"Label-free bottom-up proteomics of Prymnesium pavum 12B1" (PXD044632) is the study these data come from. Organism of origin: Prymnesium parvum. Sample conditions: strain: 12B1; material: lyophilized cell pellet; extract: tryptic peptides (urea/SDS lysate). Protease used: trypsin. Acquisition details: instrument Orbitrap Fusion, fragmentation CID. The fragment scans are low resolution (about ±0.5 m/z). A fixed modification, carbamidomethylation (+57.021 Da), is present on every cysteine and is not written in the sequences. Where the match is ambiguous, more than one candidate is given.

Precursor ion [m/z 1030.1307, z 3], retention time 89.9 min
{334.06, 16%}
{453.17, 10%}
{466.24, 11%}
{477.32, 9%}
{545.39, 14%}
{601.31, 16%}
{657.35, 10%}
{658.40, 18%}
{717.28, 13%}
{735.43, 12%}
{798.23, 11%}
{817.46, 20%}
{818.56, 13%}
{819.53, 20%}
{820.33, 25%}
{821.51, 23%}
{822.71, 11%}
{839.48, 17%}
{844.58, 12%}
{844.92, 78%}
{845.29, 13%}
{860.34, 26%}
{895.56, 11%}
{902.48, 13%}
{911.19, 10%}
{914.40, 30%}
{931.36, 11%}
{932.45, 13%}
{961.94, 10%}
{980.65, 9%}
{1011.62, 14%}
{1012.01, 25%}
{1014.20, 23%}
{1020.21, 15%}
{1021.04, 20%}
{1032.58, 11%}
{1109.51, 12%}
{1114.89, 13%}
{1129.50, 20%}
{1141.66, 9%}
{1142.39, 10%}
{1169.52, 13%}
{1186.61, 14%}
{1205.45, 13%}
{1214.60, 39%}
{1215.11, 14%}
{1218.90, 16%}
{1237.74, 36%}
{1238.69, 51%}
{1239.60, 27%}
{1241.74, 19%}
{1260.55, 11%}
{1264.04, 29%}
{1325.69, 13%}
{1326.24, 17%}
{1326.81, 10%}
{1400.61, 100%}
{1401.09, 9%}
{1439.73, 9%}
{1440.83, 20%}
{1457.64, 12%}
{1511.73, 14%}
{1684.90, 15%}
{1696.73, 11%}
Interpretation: FWEVVSDEHGVDPTGTYHGDSDLQLER (confident)
PTMs: none | Molecular formula: C135H194N36O48 | Monoisotopic mass: 3087.3846 Da | Mass error: -4.6 ppm | Cleavages seen: 12 of 26 | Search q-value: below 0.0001 | Stretches of unproven order: F1-W2, E3-V5, S6-H9, P13-Y17, G19-D20, S21-D22, Q24-E26
Matched peaks: 1400.61 b12+, 844.92 y15++, 1214.60 y22++, 860.34 y7+, 1129.50 b9+, 819.53 b15-H2O++, 658.40 y5+, 334.06 b2+, 545.39 y4+, 1186.61 b10+, 1114.89 b20++, 1169.52 y10+, 902.48 y16++, 1457.64 b26++, 1032.58 y9+, 980.65 y18++